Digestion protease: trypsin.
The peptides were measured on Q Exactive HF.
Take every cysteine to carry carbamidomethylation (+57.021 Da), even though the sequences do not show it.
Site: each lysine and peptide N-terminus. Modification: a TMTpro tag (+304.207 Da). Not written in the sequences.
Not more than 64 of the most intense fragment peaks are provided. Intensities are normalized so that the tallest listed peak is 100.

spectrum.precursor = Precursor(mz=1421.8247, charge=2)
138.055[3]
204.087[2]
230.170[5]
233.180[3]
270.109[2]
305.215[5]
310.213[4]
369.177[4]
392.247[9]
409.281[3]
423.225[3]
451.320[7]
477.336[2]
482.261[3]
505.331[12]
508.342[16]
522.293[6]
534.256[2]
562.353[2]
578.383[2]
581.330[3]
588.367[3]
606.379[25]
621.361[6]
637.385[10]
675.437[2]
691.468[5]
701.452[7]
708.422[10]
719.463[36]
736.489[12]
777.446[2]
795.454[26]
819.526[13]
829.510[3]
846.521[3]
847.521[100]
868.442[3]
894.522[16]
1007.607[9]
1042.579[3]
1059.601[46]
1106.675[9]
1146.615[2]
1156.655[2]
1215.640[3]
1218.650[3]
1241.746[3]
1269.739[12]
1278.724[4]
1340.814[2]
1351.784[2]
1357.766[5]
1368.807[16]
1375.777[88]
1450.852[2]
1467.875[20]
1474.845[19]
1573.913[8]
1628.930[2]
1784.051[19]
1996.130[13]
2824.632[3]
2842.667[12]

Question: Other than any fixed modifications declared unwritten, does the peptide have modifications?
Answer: No, there is none to report.

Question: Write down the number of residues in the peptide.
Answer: The peptide is 22 residues long.

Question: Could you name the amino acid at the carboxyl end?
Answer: The residue is lysine (K).

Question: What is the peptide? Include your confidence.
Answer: SLTLQPDPIVVPGDVIVSAEGK 0.99

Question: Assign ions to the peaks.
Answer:
270.109	int(PGD)
305.215	whole tag
310.213	int(PIV)
369.177	int(VPGD)
392.247	b1
409.281	int(PIVV)
423.225	int(PDPI)
451.320	y1
477.336	a2
482.261	int(PGDVI)
505.331	b2
508.342	y2
522.293	int(PDPIV)
578.383	a3
581.330	int(PGDVIV)
588.367	b3-H2O
606.379	b3
621.361	int(PDPIVV)
637.385	y3
691.468	a4
701.452	b4-H2O
708.422	y4
719.463	b4
777.446	y5-H2O
795.454	y5
819.526	a5
829.510	b5-H2O
847.521	b5
894.522	y6
1007.607	y7
1042.579	b7-NH3
1059.601	b7
1106.675	y8
1156.655	b8
1241.746	a9
1269.739	b9
1278.724	y10
1340.814	a10
1351.784	b10-NH3
1357.766	y11-H2O
1368.807	b10
1375.777	y11
1450.852	b11-NH3
1467.875	b11
1474.845	y12
1573.913	y13
1784.051	y15
1996.130	y17

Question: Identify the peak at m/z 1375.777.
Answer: The peak at m/z 1375.777 is assigned to y11, which represents the last 11 residues (PGDVIVSAEGK), charge 1+.

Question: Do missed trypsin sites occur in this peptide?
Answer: Missed sites: 0.

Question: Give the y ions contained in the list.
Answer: y1, y2, y3, y4, y5, y6, y7, y8, y10, y11, y12, y13, y15 and y17.